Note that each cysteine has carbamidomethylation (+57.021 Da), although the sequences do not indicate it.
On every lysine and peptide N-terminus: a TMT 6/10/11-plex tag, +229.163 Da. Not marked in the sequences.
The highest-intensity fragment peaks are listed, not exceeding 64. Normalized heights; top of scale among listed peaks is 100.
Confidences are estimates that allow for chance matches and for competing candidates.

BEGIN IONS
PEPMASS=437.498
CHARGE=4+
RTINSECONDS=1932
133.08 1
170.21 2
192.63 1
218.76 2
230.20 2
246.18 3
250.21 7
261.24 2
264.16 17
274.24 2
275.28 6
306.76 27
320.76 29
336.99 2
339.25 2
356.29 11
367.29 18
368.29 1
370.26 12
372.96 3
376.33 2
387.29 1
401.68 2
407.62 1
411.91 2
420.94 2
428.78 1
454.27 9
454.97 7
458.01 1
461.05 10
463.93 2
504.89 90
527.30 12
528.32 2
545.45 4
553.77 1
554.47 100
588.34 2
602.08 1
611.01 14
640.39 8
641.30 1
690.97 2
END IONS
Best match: HCLVTYRPDK (prob. 99%)
Calculated mass: 1745.9653 Da
Intensity explained: 80%
Backbone bonds with an ion: 9 of 9
From protein: E3 ubiquitin-protein ligase RFWD3 (RFWD3, Q6PCD5)
Fragment matches: y2^2 (246.18), b2^2 (264.16), b3^2 (320.76), b1 (367.29), b1 M+1 (368.29), b4^2 or y7^3 (370.26), y4^2 (372.96), y1 (376.33), b5-18^2 (411.91), b5^2 (420.94), y5^2 (454.27), y9^3 (461.05), y6^2 (504.89), b2 (527.30), b2 M+1 (528.32), y7-18^2 (545.45), y7^2 (554.47), y3 (588.34), y8^2 (611.01), b3 (640.39), b3 M+1 (641.30), y9^2 (690.97)

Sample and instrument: Sample: Homo sapiens. The sample: run type: fraction series; strain: Jurkat; material: cells; health: T-cell acute lymphoblastic leukemia cell line; time: 4 hours; tmt channels: vehicle (DMSO) x3, ALV1 1 µM, ALV2 1 µM; fraction: 8. The proteins underwent trypsin digestion. Mass spectrometer Orbitrap Fusion Lumos, fragmentation CID. Fragment m/z values are accurate only to about 0.5.